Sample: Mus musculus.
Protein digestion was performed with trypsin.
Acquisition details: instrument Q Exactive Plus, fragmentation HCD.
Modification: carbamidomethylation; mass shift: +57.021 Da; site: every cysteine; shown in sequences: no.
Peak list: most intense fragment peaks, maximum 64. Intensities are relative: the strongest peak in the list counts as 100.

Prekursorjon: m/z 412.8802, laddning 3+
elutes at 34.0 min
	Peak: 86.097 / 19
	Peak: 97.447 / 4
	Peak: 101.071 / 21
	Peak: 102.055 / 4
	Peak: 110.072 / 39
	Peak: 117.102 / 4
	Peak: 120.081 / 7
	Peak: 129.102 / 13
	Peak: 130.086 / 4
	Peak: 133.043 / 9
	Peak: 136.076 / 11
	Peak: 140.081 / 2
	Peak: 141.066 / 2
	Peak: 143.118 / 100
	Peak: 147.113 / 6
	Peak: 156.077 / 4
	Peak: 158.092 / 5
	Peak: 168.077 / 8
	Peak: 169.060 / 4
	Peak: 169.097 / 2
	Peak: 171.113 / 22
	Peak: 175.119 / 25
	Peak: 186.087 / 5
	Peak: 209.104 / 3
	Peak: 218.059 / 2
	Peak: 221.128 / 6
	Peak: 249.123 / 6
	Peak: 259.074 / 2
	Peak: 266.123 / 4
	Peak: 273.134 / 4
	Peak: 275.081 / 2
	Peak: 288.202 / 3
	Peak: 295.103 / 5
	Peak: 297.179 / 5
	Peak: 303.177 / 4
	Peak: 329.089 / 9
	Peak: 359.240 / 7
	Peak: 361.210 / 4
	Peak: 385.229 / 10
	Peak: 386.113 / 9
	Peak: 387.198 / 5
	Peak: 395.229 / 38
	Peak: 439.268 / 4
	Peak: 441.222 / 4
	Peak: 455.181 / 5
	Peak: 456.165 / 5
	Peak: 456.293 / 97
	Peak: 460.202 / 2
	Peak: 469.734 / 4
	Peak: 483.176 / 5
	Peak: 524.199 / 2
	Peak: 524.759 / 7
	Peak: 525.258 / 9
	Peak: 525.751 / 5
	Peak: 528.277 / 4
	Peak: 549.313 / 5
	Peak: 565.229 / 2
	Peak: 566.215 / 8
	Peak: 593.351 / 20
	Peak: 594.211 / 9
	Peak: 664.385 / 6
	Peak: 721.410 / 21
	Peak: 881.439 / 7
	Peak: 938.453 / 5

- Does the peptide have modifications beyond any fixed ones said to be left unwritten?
  The answer is no.

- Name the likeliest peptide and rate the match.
  AVQGCGAHPAIR (99%)

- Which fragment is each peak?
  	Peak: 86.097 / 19 immonium L/I
	Peak: 97.447 / 4 ?
	Peak: 101.071 / 21 immonium Q
	Peak: 102.055 / 4 ?
	Peak: 110.072 / 39 immonium H
	Peak: 117.102 / 4 ?
	Peak: 120.081 / 7 ?
	Peak: 129.102 / 13 ?
	Peak: 130.086 / 4 ?
	Peak: 133.043 / 9 immonium C(cam)
	Peak: 136.076 / 11 ?
	Peak: 140.081 / 2 ?
	Peak: 141.066 / 2 ?
	Peak: 143.118 / 100 a(2)
	Peak: 147.113 / 6 ?
	Peak: 156.077 / 4 ?
	Peak: 158.092 / 5 y(1)-NH3
	Peak: 168.077 / 8 ?
	Peak: 169.060 / 4 ?
	Peak: 169.097 / 2 int(PA)
	Peak: 171.113 / 22 b(2)
	Peak: 175.119 / 25 y(1)
	Peak: 186.087 / 5 int(QG)
	Peak: 209.104 / 3 int(AH)
	Peak: 218.059 / 2 int(GC)
	Peak: 221.128 / 6 ?
	Peak: 249.123 / 6 ?
	Peak: 259.074 / 2 ?
	Peak: 266.123 / 4 int(GAH)
	Peak: 273.134 / 4 ?
	Peak: 275.081 / 2 int(GCG)
	Peak: 288.202 / 3 y(2)
	Peak: 295.103 / 5 ?
	Peak: 297.179 / 5 y(5)^2+
	Peak: 303.177 / 4 ?
	Peak: 329.089 / 9 ?
	Peak: 359.240 / 7 y(3)
	Peak: 361.210 / 4 y(7)^2+
	Peak: 385.229 / 10 ?
	Peak: 386.113 / 9 ?
	Peak: 387.198 / 5 ?
	Peak: 395.229 / 38 ?
	Peak: 439.268 / 4 y(4)-NH3
	Peak: 441.222 / 4 y(8)^2+
	Peak: 455.181 / 5 ?
	Peak: 456.165 / 5 ?
	Peak: 456.293 / 97 y(4)
	Peak: 460.202 / 2 ?
	Peak: 469.734 / 4 y(9)^2+
	Peak: 483.176 / 5 ?
	Peak: 524.199 / 2 ?
	Peak: 524.759 / 7 ?
	Peak: 525.258 / 9 ?
	Peak: 525.751 / 5 ?
	Peak: 528.277 / 4 ?
	Peak: 549.313 / 5 ?
	Peak: 565.229 / 2 ?
	Peak: 566.215 / 8 ?
	Peak: 593.351 / 20 y(5)
	Peak: 594.211 / 9 ?
	Peak: 664.385 / 6 y(6)
	Peak: 721.410 / 21 y(7)
	Peak: 881.439 / 7 y(8)
	Peak: 938.453 / 5 y(9)

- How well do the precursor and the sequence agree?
  From the calculated m/z, 412.8804, an error of -0.4 ppm follows.

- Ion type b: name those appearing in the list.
  b2.

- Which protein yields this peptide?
  Neurofibromin (Nf1, Q04690), residues 450 to 461.

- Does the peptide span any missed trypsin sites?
  No site was missed.